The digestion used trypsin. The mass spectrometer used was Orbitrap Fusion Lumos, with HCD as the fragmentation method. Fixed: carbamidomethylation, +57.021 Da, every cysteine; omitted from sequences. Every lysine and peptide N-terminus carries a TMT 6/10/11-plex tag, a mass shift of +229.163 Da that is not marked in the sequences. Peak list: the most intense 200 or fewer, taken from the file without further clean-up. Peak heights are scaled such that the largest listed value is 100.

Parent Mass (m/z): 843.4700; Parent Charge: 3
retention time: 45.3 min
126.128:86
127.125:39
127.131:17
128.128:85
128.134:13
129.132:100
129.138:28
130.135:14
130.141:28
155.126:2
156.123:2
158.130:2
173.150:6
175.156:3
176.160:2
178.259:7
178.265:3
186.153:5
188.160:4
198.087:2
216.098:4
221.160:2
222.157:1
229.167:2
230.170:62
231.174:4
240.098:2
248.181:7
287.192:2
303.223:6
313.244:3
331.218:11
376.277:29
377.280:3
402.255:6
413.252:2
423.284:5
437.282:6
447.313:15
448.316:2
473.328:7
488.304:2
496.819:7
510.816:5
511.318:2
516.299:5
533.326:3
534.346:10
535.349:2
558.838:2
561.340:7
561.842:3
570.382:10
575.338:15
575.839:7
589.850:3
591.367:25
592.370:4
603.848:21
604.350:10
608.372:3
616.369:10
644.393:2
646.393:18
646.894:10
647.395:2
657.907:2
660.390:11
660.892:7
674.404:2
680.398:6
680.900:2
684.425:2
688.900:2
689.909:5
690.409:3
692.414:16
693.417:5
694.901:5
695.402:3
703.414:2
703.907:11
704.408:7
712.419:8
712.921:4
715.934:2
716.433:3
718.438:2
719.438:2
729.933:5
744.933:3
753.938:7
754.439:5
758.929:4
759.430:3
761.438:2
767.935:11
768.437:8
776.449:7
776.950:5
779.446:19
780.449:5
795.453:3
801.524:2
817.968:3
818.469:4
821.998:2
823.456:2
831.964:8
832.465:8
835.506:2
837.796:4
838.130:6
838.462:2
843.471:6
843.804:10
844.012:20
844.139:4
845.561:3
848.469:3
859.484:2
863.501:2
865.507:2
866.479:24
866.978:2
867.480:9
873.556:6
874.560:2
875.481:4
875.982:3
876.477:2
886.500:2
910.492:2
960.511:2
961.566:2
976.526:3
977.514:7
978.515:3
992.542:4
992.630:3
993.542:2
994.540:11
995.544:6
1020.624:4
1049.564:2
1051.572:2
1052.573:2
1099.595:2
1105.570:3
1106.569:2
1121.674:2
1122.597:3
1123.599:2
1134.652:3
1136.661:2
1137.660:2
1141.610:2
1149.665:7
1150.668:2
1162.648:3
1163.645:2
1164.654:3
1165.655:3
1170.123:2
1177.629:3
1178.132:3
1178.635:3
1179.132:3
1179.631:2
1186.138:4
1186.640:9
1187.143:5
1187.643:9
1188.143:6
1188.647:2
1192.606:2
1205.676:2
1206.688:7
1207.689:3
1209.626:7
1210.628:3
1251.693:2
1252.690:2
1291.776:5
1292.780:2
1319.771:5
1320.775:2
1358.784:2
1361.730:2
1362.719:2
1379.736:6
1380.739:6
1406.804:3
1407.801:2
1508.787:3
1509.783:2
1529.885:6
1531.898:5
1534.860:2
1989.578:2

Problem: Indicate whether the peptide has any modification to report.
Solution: No modifications to list.

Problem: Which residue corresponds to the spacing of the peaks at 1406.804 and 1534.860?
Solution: The interval measures 128.056 and matches glutamine (Q), residue mass 128.059.

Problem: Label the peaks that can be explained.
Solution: [(376.277, "y1+"), (447.313, "y2+"), (534.346, "y3+"), (591.367, "y4+"), (692.414, "y5+"), (779.446, "y6+"), (866.479, "y7+"), (994.540, "y8+"), (1122.597, "y9+"), (1209.626, "y10+"), (1379.736, "y12+"), (1508.787, "y13+"), (1099.595, "y17++"), (331.218, "b1+"), (402.255, "b2+"), (516.299, "b3+"), (873.556, "b4+"), (437.282, "b4++"), (1020.624, "b5+"), (510.816, "b5++"), (1149.665, "b6+"), (575.338, "b6++"), (1206.688, "b7+"), (603.848, "b7++"), (1319.771, "b8+"), (660.390, "b8++"), (1406.804, "b9+"), (703.907, "b9++"), (1534.860, "b10+"), (767.935, "b10++"), (831.964, "b11++"), (875.481, "b12++"), (674.404, "y5-H2O+"), (761.438, "y6-H2O+"), (848.469, "y7-H2O+"), (976.526, "y8-H2O+"), (977.514, "y8-NH3+"), (1105.570, "y9-NH3+"), (1192.606, "y10-NH3+"), (1361.730, "y12-H2O+"), (694.901, "b9-H2O++"), (758.929, "b10-H2O++"), (823.456, "b11-NH3++"), (910.492, "b13-NH3++"), (960.511, "b14-H2O++"), (303.223, "a1+"), (488.304, "a3+"), (845.561, "a4+"), (992.630, "a5+"), (1121.674, "a6+"), (1291.776, "a8+"), (837.796, "precursor-NH3+++"), (843.471, "precursor+++"), (198.087, "SQ-H2O internal"), (216.098, "SQ internal"), (230.170, "intact tag"), (126.128, "reporter"), (127.125, "reporter"), (127.131, "reporter"), (128.128, "reporter"), (128.134, "reporter"), (129.132, "reporter"), (129.138, "reporter"), (130.135, "reporter"), (130.141, "reporter"), (231.174, "intact tag isotope"), (377.280, "y1+ isotope"), (448.316, "y2+ isotope"), (511.318, "b5++ isotope"), (535.349, "y3+ isotope"), (575.839, "b6++ isotope"), (592.370, "y4+ isotope"), (604.350, "b7++ isotope"), (660.892, "b8++ isotope"), (693.417, "y5+ isotope"), (695.402, "b9-H2O++ isotope"), (704.408, "b9++ isotope"), (759.430, "b10-H2O++ isotope"), (768.437, "b10++ isotope"), (780.449, "y6+ isotope"), (832.465, "b11++ isotope"), (838.130, "precursor-NH3+++ isotope"), (838.462, "precursor-NH3+++ 2nd isotope"), (843.804, "precursor+++ isotope"), (844.139, "precursor+++ 2nd isotope"), (867.480, "y7+ isotope"), (874.560, "b4+ isotope"), (875.982, "b12++ isotope"), (876.477, "b12++ 2nd isotope"), (978.515, "y8-NH3+ isotope"), (995.544, "y8+ isotope"), (1106.569, "y9-NH3+ isotope"), (1123.599, "y9+ isotope"), (1150.668, "b6+ isotope"), (1207.689, "b7+ isotope"), (1210.628, "y10+ isotope"), (1292.780, "a8+ isotope"), (1320.775, "b8+ isotope"), (1380.739, "y12+ isotope"), (1407.801, "b9+ isotope"), (1509.783, "y13+ isotope")]

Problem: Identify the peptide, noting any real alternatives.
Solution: {"TANKFEGLSQQSSTGSAK": "very strong"}

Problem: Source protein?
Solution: ArfGAP with SH3 domain, ankyrin repeat and PH domain1 (Asap1, A0A8C2MIL4), residues 885 to 902.

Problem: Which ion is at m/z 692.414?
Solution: Identity of m/z 692.414: y5+ - the last 5 residues (TGSAK), charge 1+.

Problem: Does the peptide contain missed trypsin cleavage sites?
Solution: Yes, 1: after K4.

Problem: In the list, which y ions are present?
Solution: y1, y2, y3, y4, y5, y6, y7, y8, y9, y10, y12, y13 and y17.